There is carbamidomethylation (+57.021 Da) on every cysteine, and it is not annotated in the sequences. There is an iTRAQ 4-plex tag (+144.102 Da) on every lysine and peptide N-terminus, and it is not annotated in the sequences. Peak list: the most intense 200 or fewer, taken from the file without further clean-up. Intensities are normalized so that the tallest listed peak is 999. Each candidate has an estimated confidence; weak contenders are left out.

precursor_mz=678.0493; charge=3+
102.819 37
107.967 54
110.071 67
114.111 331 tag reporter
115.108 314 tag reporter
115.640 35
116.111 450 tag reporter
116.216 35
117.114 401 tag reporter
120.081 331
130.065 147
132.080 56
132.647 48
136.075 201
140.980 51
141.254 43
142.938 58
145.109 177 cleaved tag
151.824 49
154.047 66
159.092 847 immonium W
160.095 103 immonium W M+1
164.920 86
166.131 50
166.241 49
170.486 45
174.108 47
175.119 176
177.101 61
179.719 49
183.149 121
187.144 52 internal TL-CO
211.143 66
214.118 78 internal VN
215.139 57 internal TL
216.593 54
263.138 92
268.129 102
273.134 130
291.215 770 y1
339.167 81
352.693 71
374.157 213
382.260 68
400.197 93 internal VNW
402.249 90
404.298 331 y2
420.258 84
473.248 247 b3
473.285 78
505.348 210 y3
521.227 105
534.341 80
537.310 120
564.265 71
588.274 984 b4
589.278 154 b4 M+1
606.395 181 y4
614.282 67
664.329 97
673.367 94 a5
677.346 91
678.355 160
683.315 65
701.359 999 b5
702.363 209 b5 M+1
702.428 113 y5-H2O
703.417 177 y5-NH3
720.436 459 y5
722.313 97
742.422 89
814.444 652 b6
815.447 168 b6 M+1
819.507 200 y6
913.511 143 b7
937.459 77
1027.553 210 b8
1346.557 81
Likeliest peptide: VNDDIIVNWVNTTLK
Confidence in the match: near certain
Modified residues: only the fixed ones
Monoisotopic mass: 2031.1244 Da
Matched intensity: 68%
Cleavages seen: 12 of 14
Source protein: Plastin-2 (Lcp1, Q61233)
Position in protein: 516-530
Residues the ladder does not order: V1-D3

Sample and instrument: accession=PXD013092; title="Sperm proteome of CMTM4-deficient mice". Sample: Mus musculus. Conditions of this sample: material: sperm; itraq mix: Cmtm4 knockout and wild type. enzyme=trypsin. The instrument was Q Exactive.